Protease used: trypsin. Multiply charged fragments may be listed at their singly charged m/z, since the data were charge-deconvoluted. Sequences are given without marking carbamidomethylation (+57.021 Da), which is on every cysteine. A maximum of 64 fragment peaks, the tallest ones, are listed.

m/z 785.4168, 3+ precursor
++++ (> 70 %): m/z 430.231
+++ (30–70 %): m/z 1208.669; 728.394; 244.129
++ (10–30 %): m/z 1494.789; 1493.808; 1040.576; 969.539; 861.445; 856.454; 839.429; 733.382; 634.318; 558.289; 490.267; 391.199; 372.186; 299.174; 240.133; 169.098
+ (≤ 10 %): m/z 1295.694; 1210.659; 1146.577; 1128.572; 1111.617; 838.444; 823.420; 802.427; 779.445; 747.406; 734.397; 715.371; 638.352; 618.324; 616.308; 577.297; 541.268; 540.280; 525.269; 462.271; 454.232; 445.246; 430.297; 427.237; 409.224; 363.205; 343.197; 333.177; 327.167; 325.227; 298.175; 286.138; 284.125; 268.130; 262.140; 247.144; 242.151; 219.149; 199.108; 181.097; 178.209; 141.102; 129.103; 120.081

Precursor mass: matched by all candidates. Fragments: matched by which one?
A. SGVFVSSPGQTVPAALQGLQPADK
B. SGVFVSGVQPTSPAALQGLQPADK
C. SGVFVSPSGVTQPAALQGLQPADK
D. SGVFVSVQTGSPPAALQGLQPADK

SGVFVSGVQPTSPAALQGLQPADK, listed as B. For the b and y ions, the match counts are 15 for A, 21 for B, 15 for C and 15 for D.

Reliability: confident, 99%
Peaks accounted for: y2 = 262.140, y3 = 333.177, y4 = 430.231, y5 = 558.289, y7 = 728.394, y8 = 856.454, y9 = 969.539, y10 = 1040.576, y11 = 1111.617, y12 = 1208.669, y13 = 1295.694, y15 = 1493.808, y15^2 = 747.406, b3 = 244.129, b4 = 391.199, b5 = 490.267, b6 = 577.297, b7 = 634.318, b8 = 733.382, b9 = 861.445, b12 = 1146.577, y1-H2O = 129.103, y5-H2O = 540.280, y5-NH3 = 541.268, y8-H2O = 838.444, y8-NH3 = 839.429, y16-H2O^2 = 802.427, b7-H2O = 616.308, b8-H2O = 715.371, b12-H2O = 1128.572, a4 = 363.205, a5 = 462.271, int. PA-CO = 141.102, int. PA = 169.098, int. PT-H2O = 181.097, int. PT = 199.108, int. VF-CO = 219.149, int. PAA = 240.133, int. LQ = 242.151, int. VF = 247.144, int. PTS-H2O = 268.130, int. PAD = 284.125, int. PTS = 286.138, int. LQG = 299.174, int. QPT = 327.167, int. VSGV = 343.197, int. SGVQ = 372.186, int. PTSPA = 454.232, int. PTSPAA = 525.269, imm. F = 120.081